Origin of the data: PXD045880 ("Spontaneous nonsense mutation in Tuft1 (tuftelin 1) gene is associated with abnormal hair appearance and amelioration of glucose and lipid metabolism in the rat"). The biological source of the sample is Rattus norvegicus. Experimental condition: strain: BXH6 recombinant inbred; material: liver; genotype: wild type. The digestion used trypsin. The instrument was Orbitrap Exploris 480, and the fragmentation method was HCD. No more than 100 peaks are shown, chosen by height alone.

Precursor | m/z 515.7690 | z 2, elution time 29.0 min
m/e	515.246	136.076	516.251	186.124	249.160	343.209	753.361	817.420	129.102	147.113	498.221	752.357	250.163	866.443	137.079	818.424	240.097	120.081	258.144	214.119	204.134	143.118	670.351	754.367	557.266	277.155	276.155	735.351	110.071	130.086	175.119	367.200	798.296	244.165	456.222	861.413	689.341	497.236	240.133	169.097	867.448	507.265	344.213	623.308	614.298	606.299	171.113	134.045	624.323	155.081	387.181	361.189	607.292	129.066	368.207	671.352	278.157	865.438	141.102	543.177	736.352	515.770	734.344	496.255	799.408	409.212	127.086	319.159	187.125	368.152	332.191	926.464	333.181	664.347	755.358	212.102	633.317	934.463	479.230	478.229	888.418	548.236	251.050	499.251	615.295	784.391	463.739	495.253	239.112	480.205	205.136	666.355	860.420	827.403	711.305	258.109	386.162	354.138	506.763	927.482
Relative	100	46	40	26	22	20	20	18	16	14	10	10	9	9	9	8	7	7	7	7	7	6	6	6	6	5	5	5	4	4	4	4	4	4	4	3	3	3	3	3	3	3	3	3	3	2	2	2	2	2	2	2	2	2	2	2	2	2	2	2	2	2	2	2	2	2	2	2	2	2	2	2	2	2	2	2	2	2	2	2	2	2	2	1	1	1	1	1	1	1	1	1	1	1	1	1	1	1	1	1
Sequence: NVFLTHDGK [99%]
PTMs: none
Formula: C46H71N13O14
Matched intensity: 24%
Bonds covered: 7 of 8
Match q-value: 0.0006
Source protein: NIMA-related kinase 3 (Nek3, D3ZTD6)
Neutral mass: 1029.523 Da
Stretches of unproven order: N1-V2
Assignments:
immonium H 110.071
immonium F 120.081
y1-H2O+ 129.102
y1-NH3+ 130.086
y1+ 147.113
a2+ 186.124
a2+ M+1 187.125
y2+ 204.134
y2+ M+1 205.136
b2+ 214.119
y3+ 319.159
internal THD 354.138
b3+ 361.189
y7++ 409.212
y4+ 456.222
precursor-H2O++ 506.763
precursor++ 515.770
y5+ 557.266
y6+ 670.351
y6+ M+1 671.352
y7-H2O+ 799.408
y7+ 817.420
y7+ M+1 818.424
b7+ 827.403
Apparently also in the isolation window: YLEQQYGK, charge 2, m/z 514.76; its peaks: b2+ 277.155, y3+ 367.200, y4+ 495.253, y6+ 752.357, y7+ 865.438